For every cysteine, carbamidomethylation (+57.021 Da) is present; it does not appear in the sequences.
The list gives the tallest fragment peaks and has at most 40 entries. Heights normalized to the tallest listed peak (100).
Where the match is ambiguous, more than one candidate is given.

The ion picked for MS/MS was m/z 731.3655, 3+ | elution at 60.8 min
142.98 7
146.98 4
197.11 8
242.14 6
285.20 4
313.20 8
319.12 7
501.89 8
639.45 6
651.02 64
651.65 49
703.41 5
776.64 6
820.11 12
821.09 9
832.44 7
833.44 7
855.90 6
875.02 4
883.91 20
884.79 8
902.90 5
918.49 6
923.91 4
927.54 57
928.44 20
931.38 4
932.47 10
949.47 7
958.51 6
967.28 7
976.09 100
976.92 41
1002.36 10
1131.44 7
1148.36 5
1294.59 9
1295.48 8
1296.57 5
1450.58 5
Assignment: AAVPSGASTGVYEAVELRDGDK - 0.99
Modified residues: none; Chemical formula: C93H150N26O35; Theoretical neutral mass: 2191.0757 Da; Cleavages seen: 16 of 21; From protein: Enolase (eno, D6GSK6); Position in protein: 34-55; Precursor neutral mass: 2191.075 Da; Residues the ladder does not order: G10-V11, L17-D19, G20-D21
Peak labels:
142.98 7 b2
146.98 4 y1
197.11 8 unknown
242.14 6 b3
285.20 4 unknown
313.20 8 unknown
319.12 7 y3
501.89 8 y9++
639.45 6 unknown
651.02 64 y19+++
651.65 49 unknown
703.41 5 y6
776.64 6 y14++
820.11 12 y15++
821.09 9 unknown
832.44 7 y7
833.44 7 unknown
855.90 6 y16++
875.02 4 y17-H2O++
883.91 20 y17++
884.79 8 unknown
902.90 5 unknown
918.49 6 y18-H2O++
923.91 4 unknown
927.54 57 y18++
928.44 20 unknown
931.38 4 y8
932.47 10 unknown
949.47 7 unknown
958.51 6 unknown
967.28 7 unknown
976.09 100 y19++
976.92 41 unknown
1002.36 10 y9
1131.44 7 y10
1148.36 5 unknown
1294.59 9 y11
1295.48 8 y11 M+1
1296.57 5 unknown
1450.58 5 y13

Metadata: This sample is of Filifactor alocis origin. The sample: material: cells; medium: fastidious anaerobe agar; time: 3 days; extract: tryptic digest (PreOmics iST). Protein cleavage by trypsin. Instrument: Orbitrap Fusion, HCD. Fragment tolerance: 0.5 m/z.